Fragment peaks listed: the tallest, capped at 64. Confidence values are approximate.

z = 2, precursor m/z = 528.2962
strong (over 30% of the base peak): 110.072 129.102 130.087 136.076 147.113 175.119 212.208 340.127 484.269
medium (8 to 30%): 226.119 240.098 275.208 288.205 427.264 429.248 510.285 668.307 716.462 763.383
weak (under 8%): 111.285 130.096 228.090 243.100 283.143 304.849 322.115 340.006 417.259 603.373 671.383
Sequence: DSHLQSLKK
ID confidence: almost certain
Alternative assignments: none in contention
Calculated mass: 1054.5771 Da
Share of listed intensity explained: 47%
Species: Bacillus subtilis
Residues whose order the peaks leave open: D1-S2, Q5-S6
Peak labels: y1-H2O at 129.102, y1 at 147.113, y1-NH3 at 130.087, b3 at 340.127, H immonium at 110.072, y7++ at 427.264, y2 at 275.208, y6 at 716.462, b6 at 668.307, b7-H2O at 763.383, b3-H2O at 322.115, y5 at 603.373

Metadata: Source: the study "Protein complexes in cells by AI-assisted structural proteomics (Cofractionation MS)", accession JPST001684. Sample from Bacillus subtilis subsp. subtilis str. 168. Recorded for this sample: strain: 168. Protease: trypsin. Tandem mass spectra were obtained on Q Exactive.